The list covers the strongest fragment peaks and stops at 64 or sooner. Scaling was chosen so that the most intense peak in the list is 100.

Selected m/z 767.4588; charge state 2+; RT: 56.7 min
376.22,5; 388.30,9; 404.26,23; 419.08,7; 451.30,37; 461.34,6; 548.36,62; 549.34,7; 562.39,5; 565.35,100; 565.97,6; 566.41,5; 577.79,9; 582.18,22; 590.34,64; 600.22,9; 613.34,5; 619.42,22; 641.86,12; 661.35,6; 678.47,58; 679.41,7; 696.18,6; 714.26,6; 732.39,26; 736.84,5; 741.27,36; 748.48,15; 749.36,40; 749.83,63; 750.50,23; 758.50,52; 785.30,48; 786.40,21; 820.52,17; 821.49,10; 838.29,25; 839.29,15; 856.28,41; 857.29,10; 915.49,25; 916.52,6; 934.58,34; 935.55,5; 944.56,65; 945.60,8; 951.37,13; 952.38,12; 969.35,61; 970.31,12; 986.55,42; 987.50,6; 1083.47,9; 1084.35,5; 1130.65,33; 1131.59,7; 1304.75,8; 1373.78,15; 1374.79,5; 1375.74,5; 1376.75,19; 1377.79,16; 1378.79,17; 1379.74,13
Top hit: [+304.2071]-VGEPVEAPK[+304.2071], probability 99%
Modified residues: a TMTpro tag on the N-terminus and a TMTpro tag on K9
Molecular formula: C57[13C]14H118N12[15N]4O20
Matched intensity: 37%
Bonds covered: 7 of 8
Protein: 1-acyl-sn-glycerol-3-phosphate acyltransferase (KY5_0900, A0A291Q331)
Protein positions: 175-183
Protein's organism: Streptomyces formicae
What each peak is:
376.22: a1
404.26: b1
451.30: y1
461.34: b2
548.36: y2
549.34: y2 isotope
562.39: a3
565.97: y8++
590.34: b3
619.42: y3
748.48: y4
758.50: parent-H2O++
915.49: b6
916.52: b6 isotope
944.56: y6
945.60: y6 isotope
986.55: b7
987.50: b7 isotope
1083.47: b8
1084.35: b8 isotope
1130.65: y8
1131.59: y8 isotope

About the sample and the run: The biological material was derived from Streptomyces formicae. Sample conditions: material: whole-cell biomass; medium: SFM agar; time: 5 days growth. Enzyme used for proteolysis: trypsin. Instrument: Orbitrap Eclipse (fragmentation by CID). Fragment m/z values are accurate only to about 0.5.